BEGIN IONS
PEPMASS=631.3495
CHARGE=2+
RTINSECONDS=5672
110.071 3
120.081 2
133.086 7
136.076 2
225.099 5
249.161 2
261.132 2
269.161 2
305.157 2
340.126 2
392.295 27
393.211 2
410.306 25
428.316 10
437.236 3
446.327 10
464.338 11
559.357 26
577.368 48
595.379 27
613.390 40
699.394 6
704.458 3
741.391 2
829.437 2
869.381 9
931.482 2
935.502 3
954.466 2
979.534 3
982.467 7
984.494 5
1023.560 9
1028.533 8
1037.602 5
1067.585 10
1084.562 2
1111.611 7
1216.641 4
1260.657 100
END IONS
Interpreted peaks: y2 at 269.161, y9 at 1037.602, b2 at 225.099, b3 at 340.126, Imm-H at 110.071
ID: SHDLTLVNLHL
Est. probability: 90%
PTMs: none
Mass error: +1.4 ppm
Explained intensity: 4%
Measured neutral mass: 1260.684 Da

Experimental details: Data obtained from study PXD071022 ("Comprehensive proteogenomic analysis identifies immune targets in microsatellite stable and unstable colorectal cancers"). Organism: Homo sapiens. Conditions of this sample: material: primary tumor tissue (colon); clinical group: colorectal adenocarcinoma; extract: HLA class I peptides (W6/32 immunoprecipitation). Peptides analyzed as is, no protease digest. MS used: Orbitrap Ascend.